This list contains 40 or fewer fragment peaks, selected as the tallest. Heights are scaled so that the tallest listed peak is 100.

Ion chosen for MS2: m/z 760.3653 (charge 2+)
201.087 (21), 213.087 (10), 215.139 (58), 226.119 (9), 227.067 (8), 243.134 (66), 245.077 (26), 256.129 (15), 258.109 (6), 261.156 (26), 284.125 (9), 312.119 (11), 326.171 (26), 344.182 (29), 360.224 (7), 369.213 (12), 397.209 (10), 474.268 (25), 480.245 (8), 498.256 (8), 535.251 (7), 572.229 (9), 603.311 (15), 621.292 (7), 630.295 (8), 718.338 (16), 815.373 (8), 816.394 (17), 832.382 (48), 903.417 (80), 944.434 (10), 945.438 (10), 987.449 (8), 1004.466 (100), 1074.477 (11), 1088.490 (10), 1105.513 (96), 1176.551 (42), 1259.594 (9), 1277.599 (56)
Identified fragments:
a2: 215.139
internal-DE-H2O: 227.067
b2: 243.134
internal-DE: 245.077
y2: 261.156
b3-H2O: 326.171
b3: 344.182
y3: 360.224
b4-H2O: 397.209
y4: 474.268
b5-H2O: 498.256
y5: 603.311
y12-H2O++: 630.295
y6: 718.338
y7: 832.382
y8: 903.417
y9: 1004.466
y10-NH3: 1088.490
y10: 1105.513
y11: 1176.551
y12: 1277.599
Possible peptides: {"LETATTANDENVNK": "99%"}
Modifications: none; Elemental formula: C61H102N18O27; Monoisotopic mass: 1518.7162 Da; Explained intensity: 79%; Backbone bonds with an ion: 11 of 13; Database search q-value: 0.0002; Protein: Intracellular protein transport protein USO1 (USO1, P25386); Residues: 1063-1076; Order not shown by the fragments: L1-E2, N13-K14

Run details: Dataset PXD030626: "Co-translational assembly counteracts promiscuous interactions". Source organism: Saccharomyces cerevisiae. Experimental condition: material: affinity pull-down eluate. For digestion, trypsin was used. These spectra were measured on Orbitrap Fusion Lumos. Fragment peaks have been charge-reduced to 1+ wherever their charge could be determined.